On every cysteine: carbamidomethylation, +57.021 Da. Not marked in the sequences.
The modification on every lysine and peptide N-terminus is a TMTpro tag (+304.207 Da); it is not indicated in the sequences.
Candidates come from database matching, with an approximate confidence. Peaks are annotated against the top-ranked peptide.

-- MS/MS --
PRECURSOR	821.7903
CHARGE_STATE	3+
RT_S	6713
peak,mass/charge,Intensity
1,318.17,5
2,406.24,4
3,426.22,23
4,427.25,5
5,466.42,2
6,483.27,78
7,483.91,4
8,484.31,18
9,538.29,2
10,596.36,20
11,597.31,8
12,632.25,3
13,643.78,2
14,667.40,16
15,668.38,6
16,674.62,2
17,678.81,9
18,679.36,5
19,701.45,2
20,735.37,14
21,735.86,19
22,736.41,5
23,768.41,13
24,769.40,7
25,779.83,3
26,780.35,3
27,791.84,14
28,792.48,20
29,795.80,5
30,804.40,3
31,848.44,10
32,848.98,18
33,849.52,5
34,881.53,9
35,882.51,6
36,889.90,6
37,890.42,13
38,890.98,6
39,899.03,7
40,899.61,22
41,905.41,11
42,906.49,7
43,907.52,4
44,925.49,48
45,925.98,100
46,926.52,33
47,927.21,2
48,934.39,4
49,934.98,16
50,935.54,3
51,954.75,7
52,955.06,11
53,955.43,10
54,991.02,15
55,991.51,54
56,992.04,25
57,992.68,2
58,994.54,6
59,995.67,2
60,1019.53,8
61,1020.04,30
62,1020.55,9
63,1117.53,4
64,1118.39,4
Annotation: 925.98 (b15-H2O++), 483.27 (y5), 991.51 (b16++), 1020.04 (b17++), 426.22 (y4), 596.36 (y6), 735.86 (b11++), 934.98 (b15++), 667.40 (y7), 791.84 (b12++), 768.41 (y8), 905.41 (b5), 848.44 (b13++), 678.81 (b10++), 1020.55 (y20-H2O++), 881.53 (y9), 597.31 (y6 iso1), 899.03 (b14++), 906.49 (b5 iso1), 769.40 (y8 iso1), 882.51 (y9 iso1), 668.38 (y7 iso1), 994.54 (y10), 427.25 (y4 iso1), 406.24 (b1), 1117.53 (b7), 995.67 (y10 iso1), 701.45 (b4-H2O)
Putative IDs:
1) TPESWPDPAALLLTALGPGPR [secure]
Molecular formula: C107[13C]7H180N26[15N]2O32
Mass error: -0.1 ppm
Cleavages seen: 11 of 20
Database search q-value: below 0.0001
From protein: FHA domain-containing protein (KY5_3135, A0A291Q9K2)
Location: 440-460
Protein's organism: Streptomyces formicae
Precursor neutral mass: 2462.349 Da

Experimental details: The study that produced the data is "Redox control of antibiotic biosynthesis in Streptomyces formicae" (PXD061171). The origin of the sample is Streptomyces formicae. Experimental condition: material: whole-cell biomass; medium: SFM agar; time: 5 days growth. Proteins were cut into peptides with trypsin. Spectra were acquired by CID fragmentation; the instrument was Orbitrap Eclipse. MS2 resolution: low (0.5 m/z tolerance).